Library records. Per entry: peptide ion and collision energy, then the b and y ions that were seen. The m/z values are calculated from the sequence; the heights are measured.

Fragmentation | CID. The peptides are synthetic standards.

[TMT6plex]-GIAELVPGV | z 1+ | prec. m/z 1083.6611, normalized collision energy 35
471.31 ... 0.01 <b3>
600.36 ... 0.09 <b4>
713.44 ... 0.30 <b5>
812.51 ... 1.00 <b6>
909.56 ... 0.01 <b7>
966.58 ... 0.02 <b8>

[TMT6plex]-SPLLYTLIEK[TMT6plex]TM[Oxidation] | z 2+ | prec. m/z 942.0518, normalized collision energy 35
317.20 ... 0.23 <b1>
414.26 ... 0.06 <b2>
527.34 ... 0.27 <b3>
540.81 ... 0.04 <y7^2>
622.34 ... 0.02 <y8^2>
624.36 ... 0.15 <y3>
640.42 ... 0.42 <b4>
678.89 ... 0.18 <y9^2>
735.43 ... 0.10 <y10^2>
753.40 ... 0.28 <y4>
783.95 ... 0.56 <y11^2>
803.49 ... 0.43 <b5>
809.01 ... 1.00 <b10^2>
859.53 ... 0.92 <b11^2>
866.49 ... 0.23 <y5>
904.53 ... 0.22 <b6>
979.57 ... 0.12 <y6>
1017.62 ... 0.37 <b7>
1080.62 ... 0.21 <y7>
1130.70 ... 0.22 <b8>
1243.68 ... 0.24 <y8>
1259.74 ... 0.18 <b9>
1356.76 ... 0.19 <y9>
1566.90 ... 0.16 <y11>